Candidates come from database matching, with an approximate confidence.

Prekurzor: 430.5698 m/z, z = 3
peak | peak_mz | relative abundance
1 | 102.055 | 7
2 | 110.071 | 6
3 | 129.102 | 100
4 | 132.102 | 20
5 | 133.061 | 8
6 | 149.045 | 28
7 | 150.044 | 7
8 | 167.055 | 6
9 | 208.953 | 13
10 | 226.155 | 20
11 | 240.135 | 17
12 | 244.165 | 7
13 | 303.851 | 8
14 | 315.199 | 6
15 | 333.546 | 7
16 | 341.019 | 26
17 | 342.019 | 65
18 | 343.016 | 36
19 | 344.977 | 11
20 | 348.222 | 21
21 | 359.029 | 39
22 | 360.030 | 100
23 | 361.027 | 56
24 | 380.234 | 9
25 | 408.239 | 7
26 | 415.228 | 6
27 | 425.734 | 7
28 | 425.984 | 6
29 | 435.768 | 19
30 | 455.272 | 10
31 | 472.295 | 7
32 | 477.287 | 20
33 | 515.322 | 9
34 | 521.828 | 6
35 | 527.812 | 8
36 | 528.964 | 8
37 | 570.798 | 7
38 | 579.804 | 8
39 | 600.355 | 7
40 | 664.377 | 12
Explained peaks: Imm-E at 102.055; y1 at 132.102; b2 at 226.155; b10-H2O²⁺ at 570.798; b10²⁺ at 579.804
Proposed peptide: KPKETKSEETL [about even, 60%]
Measured neutral mass: 1288.688 Da

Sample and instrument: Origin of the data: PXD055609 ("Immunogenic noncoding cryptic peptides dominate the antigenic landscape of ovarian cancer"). Origin (species): Homo sapiens. The study asks whether HLA class I presents immunogenic cryptic peptides from noncoding genomic regions in ovarian cancer. HLA-I immunopeptidomics combined with RNA sequencing was applied to five metastatic ovarian tumors, and prioritized cryptic peptides were tested for stimulation of autologous CD8+ T cells. Digestion enzyme: none used. The peptide ions were fragmented by HCD; the mass spectrometer was Orbitrap Eclipse.